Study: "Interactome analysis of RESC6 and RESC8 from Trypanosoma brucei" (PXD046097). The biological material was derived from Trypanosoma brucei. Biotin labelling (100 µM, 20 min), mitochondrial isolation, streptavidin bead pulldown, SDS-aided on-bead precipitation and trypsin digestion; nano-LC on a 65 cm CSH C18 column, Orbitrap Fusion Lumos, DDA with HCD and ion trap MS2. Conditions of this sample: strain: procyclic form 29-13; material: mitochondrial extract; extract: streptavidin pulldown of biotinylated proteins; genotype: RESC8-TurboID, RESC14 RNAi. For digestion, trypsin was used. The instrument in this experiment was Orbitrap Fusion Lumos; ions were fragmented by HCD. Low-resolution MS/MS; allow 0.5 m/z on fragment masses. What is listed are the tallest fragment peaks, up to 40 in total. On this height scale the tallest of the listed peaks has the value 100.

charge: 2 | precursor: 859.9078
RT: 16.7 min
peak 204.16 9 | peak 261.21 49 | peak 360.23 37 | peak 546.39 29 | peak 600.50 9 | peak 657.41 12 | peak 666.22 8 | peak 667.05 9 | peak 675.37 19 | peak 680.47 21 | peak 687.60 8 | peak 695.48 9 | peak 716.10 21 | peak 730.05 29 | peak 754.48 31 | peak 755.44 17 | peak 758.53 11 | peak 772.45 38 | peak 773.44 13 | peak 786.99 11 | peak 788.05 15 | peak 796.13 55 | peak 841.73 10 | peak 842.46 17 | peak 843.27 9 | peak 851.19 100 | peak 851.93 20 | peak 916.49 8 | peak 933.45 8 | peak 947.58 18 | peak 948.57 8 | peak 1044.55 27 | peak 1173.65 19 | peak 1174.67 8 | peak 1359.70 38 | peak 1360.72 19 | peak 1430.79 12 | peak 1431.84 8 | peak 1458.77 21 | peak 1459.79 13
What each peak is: y2 204.16, y3 261.21, y4 360.23, y6 546.39, b8 600.50, b9 657.41, y14++ 667.05, y7 675.37, b16++ 680.47, y15++ 695.48, b17++ 730.05, b10-H2O 754.48, b18++ 758.53, b10 772.45, b10 isotope 773.44, b19++ 786.99, y18++ 788.05, b11-NH3 842.46, b11-NH3 isotope 843.27, precursor-H2O++ 851.19, b12 916.49, y10 947.58, y10 isotope 948.57, b13 1044.55, b14 1173.65, b14 isotope 1174.67, b16 1359.70, b16 isotope 1360.72, a17 1430.79, b17 1458.77, b17 isotope 1459.79
Ranking:
* GSGGAGGRGDSGKEGEVGGK (prob. 0.99)
Modified residues: none
Theoretical neutral mass: 1717.7980 Da
Share of listed intensity explained: 81%
Backbone bonds with an ion: 13 of 19
Order not shown by the fragments: G1-S2, G3-A5, G7-R8, S11-G12, G15-E16